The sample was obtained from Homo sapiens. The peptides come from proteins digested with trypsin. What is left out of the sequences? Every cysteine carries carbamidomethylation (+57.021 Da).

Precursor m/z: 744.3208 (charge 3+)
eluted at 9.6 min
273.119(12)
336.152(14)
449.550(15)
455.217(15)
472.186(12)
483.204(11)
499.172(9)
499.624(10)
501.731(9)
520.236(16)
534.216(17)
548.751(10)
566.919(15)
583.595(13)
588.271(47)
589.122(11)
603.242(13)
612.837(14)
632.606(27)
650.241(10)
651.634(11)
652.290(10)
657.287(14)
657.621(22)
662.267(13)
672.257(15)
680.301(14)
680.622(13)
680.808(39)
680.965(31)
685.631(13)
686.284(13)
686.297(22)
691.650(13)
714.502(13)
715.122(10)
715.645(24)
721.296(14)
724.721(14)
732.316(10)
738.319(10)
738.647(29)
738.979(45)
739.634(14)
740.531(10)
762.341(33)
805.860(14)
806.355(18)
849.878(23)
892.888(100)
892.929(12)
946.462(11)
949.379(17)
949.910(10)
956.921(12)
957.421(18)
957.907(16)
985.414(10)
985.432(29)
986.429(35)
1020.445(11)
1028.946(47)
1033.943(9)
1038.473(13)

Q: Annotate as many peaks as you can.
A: 455.217 is y9(2+); 1038.473 is y10; 588.271 is y11(2+); 652.290 is y12(2+); 680.808 is y13(2+); 762.341 is y14(2+); 805.860 is y15(2+); 892.888 is y17(2+); 956.921 is y18(2+); 985.432 is y19(2+); 657.287 is y19(3+); 1028.946 is y20(2+); 686.297 is y20(3+); 534.216 is b6; 603.242 is b7-H2O; 738.319 is p-H2O(3+); 738.647 is p-NH3(3+); 273.119 is internal-SGQ; 657.621 is y19(3+)+i; 738.979 is p-NH3(3+)+i; 806.355 is y15(2+)+i; 957.421 is y18(2+)+i

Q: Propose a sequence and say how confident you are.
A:
#1 SSSGQSSSYGQHESASHHASGR (prob. 99%)